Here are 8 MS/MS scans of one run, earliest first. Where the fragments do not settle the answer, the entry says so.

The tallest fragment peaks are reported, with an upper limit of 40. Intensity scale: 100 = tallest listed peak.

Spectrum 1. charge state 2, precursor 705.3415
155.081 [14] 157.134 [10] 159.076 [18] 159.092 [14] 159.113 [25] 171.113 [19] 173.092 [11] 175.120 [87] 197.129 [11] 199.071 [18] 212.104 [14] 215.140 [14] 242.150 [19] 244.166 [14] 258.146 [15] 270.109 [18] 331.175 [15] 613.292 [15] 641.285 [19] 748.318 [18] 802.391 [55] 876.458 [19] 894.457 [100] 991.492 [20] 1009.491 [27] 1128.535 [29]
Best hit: unassigned

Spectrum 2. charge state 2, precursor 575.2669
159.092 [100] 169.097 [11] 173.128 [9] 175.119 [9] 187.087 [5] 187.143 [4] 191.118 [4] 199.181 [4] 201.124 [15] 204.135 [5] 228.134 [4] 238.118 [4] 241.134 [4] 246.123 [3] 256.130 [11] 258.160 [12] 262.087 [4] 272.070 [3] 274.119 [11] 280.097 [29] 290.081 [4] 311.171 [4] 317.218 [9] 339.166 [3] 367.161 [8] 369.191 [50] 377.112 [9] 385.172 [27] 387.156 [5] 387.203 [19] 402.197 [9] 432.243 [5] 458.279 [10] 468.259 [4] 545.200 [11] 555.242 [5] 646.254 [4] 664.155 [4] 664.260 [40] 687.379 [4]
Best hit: LSWVPASEC[Carbamidomethyl]T - likely
Interpreted peaks:
- W immonium, 159.09
- b3-H2O, 369.19
- y6, 664.26
- y2, 280.10
- internal PASE, 385.17
- b3, 387.20
- b2, 201.12
- internal PASEC[Carbamidomethyl], 545.20
- internal PA, 169.10
- internal SW, 274.12
- internal PAS, 256.13
- a2, 173.13
- internal SEC[Carbamidomethyl], 377.11
- internal EC[Carbamidomethyl], 290.08
- y2-H2O, 262.09
- internal PAS-H2O, 238.12
- b4-H2O, 468.26
- y6-H2O, 646.25
- internal SW-CO, 246.12
- internal EC[Carbamidomethyl]-H2O, 272.07

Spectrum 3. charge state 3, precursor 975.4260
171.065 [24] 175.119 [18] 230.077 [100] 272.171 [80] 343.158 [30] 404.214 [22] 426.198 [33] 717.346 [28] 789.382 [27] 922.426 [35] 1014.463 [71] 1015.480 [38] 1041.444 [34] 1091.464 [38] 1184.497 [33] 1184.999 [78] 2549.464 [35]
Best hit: unassigned

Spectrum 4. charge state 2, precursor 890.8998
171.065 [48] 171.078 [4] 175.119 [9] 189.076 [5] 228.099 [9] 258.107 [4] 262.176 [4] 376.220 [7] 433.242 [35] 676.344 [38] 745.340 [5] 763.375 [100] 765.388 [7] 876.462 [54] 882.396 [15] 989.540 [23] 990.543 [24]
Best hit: unassigned

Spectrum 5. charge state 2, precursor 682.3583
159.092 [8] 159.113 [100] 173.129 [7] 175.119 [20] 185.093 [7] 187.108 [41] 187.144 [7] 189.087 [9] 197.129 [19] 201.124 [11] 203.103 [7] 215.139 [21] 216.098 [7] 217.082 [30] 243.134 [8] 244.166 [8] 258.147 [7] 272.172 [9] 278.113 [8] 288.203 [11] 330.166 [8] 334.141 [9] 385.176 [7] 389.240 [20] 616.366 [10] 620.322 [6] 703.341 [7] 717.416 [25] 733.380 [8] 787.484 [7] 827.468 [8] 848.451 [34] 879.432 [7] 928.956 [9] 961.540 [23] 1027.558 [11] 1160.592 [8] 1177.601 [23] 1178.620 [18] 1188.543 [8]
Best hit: SVSELMTNIIEK - near certain
Explained intensity: 63% | Bond coverage: 6 of 11
Interpreted peaks:
- a2, 159.11
- b2, 187.11
- y7, 848.45
- internal SE, 217.08
- y6, 717.42
- y8, 961.54
- y10, 1177.60
- internal EL-CO, 215.14
- y3, 389.24
- y5, 616.37
- internal SE-CO, 189.09
- internal EL, 243.13
- internal SEL, 330.17
- y10-NH3, 1160.59
- internal TN, 216.10
- b4-H2O, 385.18
- y2-H2O, 258.15

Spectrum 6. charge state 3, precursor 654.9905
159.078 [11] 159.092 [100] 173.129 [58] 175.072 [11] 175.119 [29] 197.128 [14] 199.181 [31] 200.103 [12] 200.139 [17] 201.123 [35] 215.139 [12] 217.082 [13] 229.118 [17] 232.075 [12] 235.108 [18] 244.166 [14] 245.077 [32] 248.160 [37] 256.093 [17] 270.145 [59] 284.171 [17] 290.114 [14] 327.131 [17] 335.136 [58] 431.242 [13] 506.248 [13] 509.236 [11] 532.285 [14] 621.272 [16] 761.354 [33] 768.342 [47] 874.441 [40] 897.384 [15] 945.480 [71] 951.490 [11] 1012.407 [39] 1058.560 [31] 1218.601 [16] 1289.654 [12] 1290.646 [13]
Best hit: SSIIDGTAC[Carbamidomethyl]IALNDTFHK - near certain
Explained intensity: 30% | Bond coverage: 10 of 17
Interpreted peaks:
- y8, 945.48
- b3-H2O, 270.15
- y7, 874.44
- y6, 761.35
- y9, 1058.56
- y2, 284.17
- y10, 1218.60
- y4, 532.29
- y3, 431.24
- y11, 1289.65
- b2, 175.07
Likely co-fragmented peptide: NGYIDFGWDEFDEETK (3+, m/z 655.61): y2 248.16, b3 335.14, y4 506.25, y5 621.27, y6 768.34, y7 897.38, y8 1012.41

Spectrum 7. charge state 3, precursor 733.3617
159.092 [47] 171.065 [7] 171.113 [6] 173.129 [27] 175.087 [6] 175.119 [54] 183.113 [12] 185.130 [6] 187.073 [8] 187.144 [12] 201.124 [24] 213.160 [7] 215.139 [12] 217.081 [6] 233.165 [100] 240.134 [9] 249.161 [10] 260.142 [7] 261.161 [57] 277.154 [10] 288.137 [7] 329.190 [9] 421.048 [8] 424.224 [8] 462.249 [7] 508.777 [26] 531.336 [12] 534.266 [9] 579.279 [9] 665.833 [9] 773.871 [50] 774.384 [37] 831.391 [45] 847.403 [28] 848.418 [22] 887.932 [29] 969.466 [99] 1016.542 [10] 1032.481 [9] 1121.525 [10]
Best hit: FIYLDSEAQDAAVEDSIRR - very likely
Explained intensity: 69% | Bond coverage: 8 of 18
Interpreted peaks:
- a2, 233.17
- y17^2+, 969.47
- b2, 261.16
- y1, 175.12
- y14^2+, 773.87
- y15^2+, 831.39
- y16^2+, 887.93
- internal SI-CO, 173.13
- y9^2+, 508.78
- internal SI, 201.12
- y4, 531.34
- internal SI-H2O, 183.11
- internal IY, 277.15
- internal IY-CO, 249.16
- y9, 1016.54
- y12^2+, 665.83
- b3, 424.22
- internal DA, 187.07
- internal AV, 171.11
- internal SE, 217.08

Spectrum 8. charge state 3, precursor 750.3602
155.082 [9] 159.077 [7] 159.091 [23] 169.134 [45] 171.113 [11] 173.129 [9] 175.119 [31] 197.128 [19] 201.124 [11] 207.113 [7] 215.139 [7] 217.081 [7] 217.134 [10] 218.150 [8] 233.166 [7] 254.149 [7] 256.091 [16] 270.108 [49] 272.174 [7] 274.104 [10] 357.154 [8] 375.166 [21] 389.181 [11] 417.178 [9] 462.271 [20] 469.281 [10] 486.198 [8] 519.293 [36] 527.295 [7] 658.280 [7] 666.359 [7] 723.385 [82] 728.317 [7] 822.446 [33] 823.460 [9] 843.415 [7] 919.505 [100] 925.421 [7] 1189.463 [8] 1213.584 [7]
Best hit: EGSFPGDFSATSFPVGFGPFAK - very likely
Explained intensity: 68% | Bond coverage: 8 of 21
Interpreted peaks:
- y9, 919.51
- y7, 723.39
- internal PGD, 270.11
- internal PV-CO, 169.13
- y5, 519.29
- y8, 822.45
- y4, 462.27
- internal PV, 197.13
- b3-H2O, 256.09
- internal GSFP, 389.18
- y2-NH3, 201.12
- b3, 274.10
- internal FPGD, 417.18
- internal PG, 155.08
- y2, 218.15
- internal PVG, 254.15
- a2, 159.08
- y6, 666.36

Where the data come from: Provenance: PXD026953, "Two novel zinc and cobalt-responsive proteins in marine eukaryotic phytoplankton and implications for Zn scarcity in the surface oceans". Conditions of this sample: organism: Thalassiosira pseudonana; strain: CCMP1335; material: whole cells; treatment: cobalt added (no zinc); time: log phase; medium: EDTA-buffered trace metal seawater medium. The digest was prepared with trypsin. Instrument: Q Exactive.